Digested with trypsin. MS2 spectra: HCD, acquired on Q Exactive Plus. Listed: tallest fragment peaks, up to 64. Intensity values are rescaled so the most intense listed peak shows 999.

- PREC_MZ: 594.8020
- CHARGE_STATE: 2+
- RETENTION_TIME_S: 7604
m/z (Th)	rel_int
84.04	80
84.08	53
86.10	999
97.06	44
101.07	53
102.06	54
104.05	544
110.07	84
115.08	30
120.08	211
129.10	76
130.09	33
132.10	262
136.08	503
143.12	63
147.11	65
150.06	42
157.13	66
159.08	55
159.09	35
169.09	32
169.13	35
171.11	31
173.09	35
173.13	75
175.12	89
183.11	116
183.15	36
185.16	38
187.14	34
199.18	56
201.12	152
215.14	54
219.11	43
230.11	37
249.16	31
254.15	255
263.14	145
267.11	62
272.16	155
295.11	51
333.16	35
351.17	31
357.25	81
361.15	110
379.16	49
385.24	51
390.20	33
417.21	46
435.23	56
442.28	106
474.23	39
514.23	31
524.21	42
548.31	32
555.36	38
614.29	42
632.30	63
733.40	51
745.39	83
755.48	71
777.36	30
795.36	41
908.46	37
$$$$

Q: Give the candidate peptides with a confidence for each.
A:
* LSAIYGGTYML 99%

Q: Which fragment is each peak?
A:
| m/z | ion |
|---|---|
| 86.10 | imm(L/I) |
| 104.05 | imm(M) |
| 132.10 | y1 |
| 136.08 | imm(Y) |
| 159.08 | SA internal |
| 173.13 | a2 |
| 183.11 | b2-H2O |
| 201.12 | b2 |
| 254.15 | b3-H2O |
| 263.14 | y2 |
| 267.11 | YM-CO internal |
| 272.16 | b3 |
| 295.11 | YM internal |
| 357.25 | a4 |
| 379.16 | YGGT internal |
| 385.24 | b4 |
| 435.23 | SAIY internal |
| 548.31 | b5 |
| 745.39 | b8-H2O |
| 908.46 | b9-H2O |

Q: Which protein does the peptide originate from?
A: Rab GDP dissociation inhibitor alpha (Gdi1, P50396), residues 241 to 251 (not unique: other genes encoding it, 1).

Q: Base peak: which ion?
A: For m/z 86.10, the assignment is imm(L/I): the immonium ion of leucine or isoleucine.

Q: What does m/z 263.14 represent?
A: Identity of m/z 263.14: y2 - the last 2 residues (ML), charge 1+.

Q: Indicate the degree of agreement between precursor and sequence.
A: m/z calculated: 594.8021. Resulting error: -0.2 ppm.